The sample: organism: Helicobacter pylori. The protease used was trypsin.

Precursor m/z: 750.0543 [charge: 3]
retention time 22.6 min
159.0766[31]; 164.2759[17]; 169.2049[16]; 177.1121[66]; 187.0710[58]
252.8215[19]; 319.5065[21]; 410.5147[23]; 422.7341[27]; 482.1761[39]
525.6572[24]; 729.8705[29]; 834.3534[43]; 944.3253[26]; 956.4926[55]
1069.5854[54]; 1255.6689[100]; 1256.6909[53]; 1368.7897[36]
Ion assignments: 159.08: a2, 187.07: b2, 956.49: y8, 1069.59: y9, 1255.67: y11, 1368.79: y12
Interpretation: DAVNYGM[+15.9949]ILSVISC[+57.0215]IQHLAK
Conf.: 0.90
Elemental formula: C98H162N26O30S2 | Cleavages seen: 5 of 19 | Order not shown by the fragments: D1-A2, V3-I8, S10-V11, S13-K20